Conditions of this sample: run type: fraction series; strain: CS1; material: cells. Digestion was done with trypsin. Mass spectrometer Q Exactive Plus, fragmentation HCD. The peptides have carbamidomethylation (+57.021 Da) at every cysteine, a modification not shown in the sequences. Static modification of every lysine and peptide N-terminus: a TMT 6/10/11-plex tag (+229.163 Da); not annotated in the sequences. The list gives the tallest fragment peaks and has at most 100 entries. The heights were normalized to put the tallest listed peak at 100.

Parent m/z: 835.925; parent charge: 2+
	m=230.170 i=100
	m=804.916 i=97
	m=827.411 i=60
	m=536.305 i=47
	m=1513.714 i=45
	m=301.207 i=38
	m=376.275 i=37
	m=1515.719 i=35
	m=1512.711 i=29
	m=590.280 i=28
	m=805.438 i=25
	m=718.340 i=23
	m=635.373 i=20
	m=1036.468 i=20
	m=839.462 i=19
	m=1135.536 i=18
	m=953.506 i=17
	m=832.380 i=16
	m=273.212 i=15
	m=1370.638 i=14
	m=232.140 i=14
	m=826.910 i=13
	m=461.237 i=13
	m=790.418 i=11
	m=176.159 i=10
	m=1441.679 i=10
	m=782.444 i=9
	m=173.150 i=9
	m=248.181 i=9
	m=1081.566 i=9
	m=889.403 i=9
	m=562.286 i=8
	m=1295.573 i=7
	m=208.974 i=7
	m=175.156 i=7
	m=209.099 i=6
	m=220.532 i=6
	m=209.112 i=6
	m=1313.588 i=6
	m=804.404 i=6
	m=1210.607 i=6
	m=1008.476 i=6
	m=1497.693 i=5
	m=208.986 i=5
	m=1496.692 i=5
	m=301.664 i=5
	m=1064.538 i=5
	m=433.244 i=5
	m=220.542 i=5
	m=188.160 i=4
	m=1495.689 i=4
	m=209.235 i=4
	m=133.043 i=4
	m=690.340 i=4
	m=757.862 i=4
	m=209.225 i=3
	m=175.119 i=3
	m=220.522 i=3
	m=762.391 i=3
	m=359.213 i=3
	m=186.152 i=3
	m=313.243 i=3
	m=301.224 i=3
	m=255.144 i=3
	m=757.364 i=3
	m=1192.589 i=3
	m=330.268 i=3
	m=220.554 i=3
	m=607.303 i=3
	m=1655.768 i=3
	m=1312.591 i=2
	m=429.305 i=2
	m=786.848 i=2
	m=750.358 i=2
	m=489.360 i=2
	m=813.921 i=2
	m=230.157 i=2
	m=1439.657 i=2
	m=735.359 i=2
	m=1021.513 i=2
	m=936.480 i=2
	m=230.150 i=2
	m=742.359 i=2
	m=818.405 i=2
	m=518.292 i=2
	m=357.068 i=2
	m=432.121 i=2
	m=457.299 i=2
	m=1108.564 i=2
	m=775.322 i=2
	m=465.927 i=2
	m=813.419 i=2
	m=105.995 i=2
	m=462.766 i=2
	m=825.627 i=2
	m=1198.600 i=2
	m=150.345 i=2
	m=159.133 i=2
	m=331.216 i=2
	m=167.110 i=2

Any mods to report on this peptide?
No modifications to list.

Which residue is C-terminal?
Lysine, written K.

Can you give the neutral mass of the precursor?
1669.835 Da, the result of (m/z minus 1.00728) times 2.

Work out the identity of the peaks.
{"y1 +K": 376.275, "y2 +C": 536.305, "y3 +V": 635.373, "y4 +F": 782.444, "y5 +G": 839.462, "y6 +N": 953.506, "y7 +Q": 1081.566, "y8 +E": 1210.607, "y9 +C": 1370.638, "b1 +A": 301.207, "b2 +C": 461.237, "b3 +E": 590.280, "b4 +Q": 718.340, "b5 +N": 832.380, "b6 +G": 889.403, "b7 +F": 1036.468, "b8 +V": 1135.536, "b9 +C": 1295.573, "y2-H2O": 518.292, "y6-NH3": 936.480, "y7-NH3": 1064.538, "y8-H2O": 1192.589, "a1": 273.212, "a2": 433.244, "a3": 562.286, "a4": 690.340, "a7": 1008.476, "p-H2O++": 826.910, "p-NH3++": 827.411, "immonium C(cam)": 133.043, "tag ion": 230.170}

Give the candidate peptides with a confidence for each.
ACEQNGFVCK
Confidence: 0.99

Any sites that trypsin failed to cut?
No site was missed.

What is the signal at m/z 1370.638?
The m/z 1370.638 peak is y9, meaning the last 9 residues (CEQNGFVCK), charge 1+.

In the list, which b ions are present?
b1, b2, b3, b4, b5, b6, b7, b8 and b9.

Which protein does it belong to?
Lactate utilization protein (DQK91_10510, A0A6P1ZIQ6), residues 87 to 96.